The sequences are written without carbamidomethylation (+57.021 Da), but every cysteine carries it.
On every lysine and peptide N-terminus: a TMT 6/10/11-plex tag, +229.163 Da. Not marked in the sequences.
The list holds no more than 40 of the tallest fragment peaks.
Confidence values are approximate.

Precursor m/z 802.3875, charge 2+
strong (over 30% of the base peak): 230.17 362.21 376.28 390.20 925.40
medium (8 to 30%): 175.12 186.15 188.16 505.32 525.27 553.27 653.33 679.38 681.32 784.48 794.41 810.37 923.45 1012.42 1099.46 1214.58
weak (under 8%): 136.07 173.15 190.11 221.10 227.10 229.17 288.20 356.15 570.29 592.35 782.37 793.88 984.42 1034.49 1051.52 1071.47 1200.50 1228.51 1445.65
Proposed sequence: CYQEDSSEK
Confidence in the match: 99%
Modifications: only the fixed ones; Monoisotopic mass: 1602.7601 Da; Mass error: +0.2 ppm; Share of listed intensity explained: 83%; Cleavages seen: 8 of 8; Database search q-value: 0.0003; Protein: Lysine-specific demethylase 2A (KDM2A, Q9Y2K7); Species: Homo sapiens
Fragment matches:
136.07 Imm-Y
230.17 whole tag
362.21 a1
376.28 y1
390.20 b1
505.32 y2
525.27 a2
553.27 b2
592.35 y3
653.33 a3
679.38 y4
681.32 b3
782.37 a4
793.88 precursor-NH3++
794.41 y5
810.37 b4
923.45 y6
925.40 b5
1012.42 b6
1034.49 y7-NH3
1051.52 y7
1071.47 a7
1099.46 b7
1200.50 a8
1214.58 y8
1228.51 b8

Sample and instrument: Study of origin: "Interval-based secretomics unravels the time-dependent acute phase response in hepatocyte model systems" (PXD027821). Taxon: Homo sapiens. Sample details: material: secretome (cell culture supernatant). The digest was prepared with trypsin. Data were collected on Q Exactive.